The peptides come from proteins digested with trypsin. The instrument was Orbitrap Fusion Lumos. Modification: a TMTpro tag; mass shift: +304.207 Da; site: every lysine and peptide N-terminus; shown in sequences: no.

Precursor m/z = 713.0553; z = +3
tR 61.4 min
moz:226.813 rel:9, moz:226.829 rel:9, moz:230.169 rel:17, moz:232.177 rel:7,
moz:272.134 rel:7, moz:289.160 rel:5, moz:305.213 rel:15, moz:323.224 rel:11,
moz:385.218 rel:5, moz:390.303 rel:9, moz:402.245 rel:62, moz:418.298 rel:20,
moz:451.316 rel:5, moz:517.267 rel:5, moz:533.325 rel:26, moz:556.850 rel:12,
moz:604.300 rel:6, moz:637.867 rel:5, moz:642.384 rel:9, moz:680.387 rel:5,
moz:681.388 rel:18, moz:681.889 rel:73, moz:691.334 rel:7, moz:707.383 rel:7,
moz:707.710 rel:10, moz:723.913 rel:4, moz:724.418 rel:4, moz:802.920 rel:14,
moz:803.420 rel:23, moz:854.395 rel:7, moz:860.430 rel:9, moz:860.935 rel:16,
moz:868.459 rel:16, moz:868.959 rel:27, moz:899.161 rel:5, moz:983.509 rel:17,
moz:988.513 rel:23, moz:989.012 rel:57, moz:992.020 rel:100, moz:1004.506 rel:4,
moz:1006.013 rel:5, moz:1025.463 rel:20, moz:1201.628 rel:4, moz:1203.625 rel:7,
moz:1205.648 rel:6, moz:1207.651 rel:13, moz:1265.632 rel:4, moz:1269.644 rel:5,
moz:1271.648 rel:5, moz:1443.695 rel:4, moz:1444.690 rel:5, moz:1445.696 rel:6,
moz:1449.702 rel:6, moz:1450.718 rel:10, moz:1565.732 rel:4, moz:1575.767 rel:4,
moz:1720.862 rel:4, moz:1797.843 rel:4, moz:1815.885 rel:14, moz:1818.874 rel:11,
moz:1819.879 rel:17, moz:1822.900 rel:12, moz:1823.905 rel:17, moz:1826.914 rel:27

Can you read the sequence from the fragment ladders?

The precursor appears at m/z 713.0553 with charge 3+; its neutral mass is 2136.144 Da.

y ladder as read from the C-terminus, with water plus a proton (19.018) as the base:
y2 289.160: +270.142 = a gap that fits N + R (order open)
y3 402.245: +113.085 = L/I
y4 517.267: +115.022 = D
y5 604.300: +87.033 = S
y6 691.334: +87.034 = S
y7 854.395: +163.061 = Y
y9 1025.463: +171.068 = a gap that fits G + N (order open)
How far from the last y ion to MH+? 1111.69 = a gap that this step does not resolve

Beginning at a proton (1.007), read the b ions from the N-terminus:
b1 418.298: +417.291 = L/I with the terminal +304.21
b2 533.325: +115.027 = D
b3 680.387: +147.062 = F

Given the precursor mass, the b ion at 680.387 and the y ion at 1025.463 break bonds that are 432.31 apart: K(+304.21)

From these steps alone: LDFK{171.068}YSSDL{270.142}. Each L may be isoleucine.

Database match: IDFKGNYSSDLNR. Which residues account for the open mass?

171.068: GN, 171.064 by calculation
270.142: NR, 270.144 by calculation
Calculated mass 2136.146 Da; observed 2136.144 Da.

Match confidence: secure, 99%
Labelled peaks:
402.245  y3
868.959  b10++ isotope
533.325  b2
803.420  y11++ isotope
418.298  b1
1025.463  y9
868.459  b10++
860.935  y12++ isotope
305.213  whole tag
802.920  y11++
556.850  b4++
642.384  b6++
390.303  a1
860.430  y12++
272.134  y2-NH3
691.334  y6
707.383  prec-NH3+++
854.395  y7
604.300  y5
517.267  y4
680.387  b3
289.160  y2
385.218  y3-NH3
724.418  b7++ isotope
723.913  b7++